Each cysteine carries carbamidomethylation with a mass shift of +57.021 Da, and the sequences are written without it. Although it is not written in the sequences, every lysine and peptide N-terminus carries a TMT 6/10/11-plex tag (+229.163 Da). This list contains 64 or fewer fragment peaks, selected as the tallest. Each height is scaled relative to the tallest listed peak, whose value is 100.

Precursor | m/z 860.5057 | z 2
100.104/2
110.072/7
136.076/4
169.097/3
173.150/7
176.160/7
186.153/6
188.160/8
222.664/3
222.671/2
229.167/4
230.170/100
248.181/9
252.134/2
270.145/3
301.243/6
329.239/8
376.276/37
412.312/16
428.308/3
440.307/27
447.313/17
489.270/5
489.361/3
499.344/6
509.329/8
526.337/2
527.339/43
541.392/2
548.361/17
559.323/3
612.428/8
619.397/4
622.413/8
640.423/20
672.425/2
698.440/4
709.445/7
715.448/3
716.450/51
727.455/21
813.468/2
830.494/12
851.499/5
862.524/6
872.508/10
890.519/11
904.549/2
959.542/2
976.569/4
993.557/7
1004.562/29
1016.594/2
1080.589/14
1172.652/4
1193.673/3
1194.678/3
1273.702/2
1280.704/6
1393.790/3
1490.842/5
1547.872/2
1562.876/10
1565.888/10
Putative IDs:
1) PLSISYNPATAK: 0.99
Modified residues: only the fixed ones
Calculated mass: 1718.9973 Da
Precursor error: -0.2 ppm
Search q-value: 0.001
Protein match: Carbonic anhydrase 1 (Ca1, P13634)
Position in protein: 47-58
Precursor neutral mass: 1718.997 Da
Order not fixed by the main ion series: none
Peak annotations:
136.076  immonium Y
169.097  int. PA
230.170  cleaved tag
252.134  int. PAT-18
270.145  int. PAT
376.276  y1
412.312  a2
440.307  b2
447.313  y2
499.344  a3
509.329  b3-18
527.339  b3
548.361  y3
612.428  a4
619.397  y4
622.413  b4-18
640.423  b4
698.440  y5-18
709.445  b5-18
716.450  y5
727.455  b5
813.468  y6-17
830.494  y6
851.499  precursor-18(2+)
862.524  a6
872.508  b6-18
890.519  b6
976.569  a7
993.557  y7
1004.562  b7
1080.589  y8
1172.652  b9
1193.673  y9
1194.678  y9 isotope
1273.702  b10
1280.704  y10
1393.790  y11

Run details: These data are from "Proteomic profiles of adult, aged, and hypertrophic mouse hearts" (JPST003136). Species of origin: Mus musculus. Left ventricles homogenized and sonicated, trypsin digested, TMT 10-plex labelled, high-pH reversed-phase fractionated; nanoLC on Easy-nLC, 120 min gradient, Q-Exactive HF DDA top 15. Experimental condition: strain: C57BL/6J; material: heart left ventricle. Digestion protease: trypsin. Fragmented using HCD.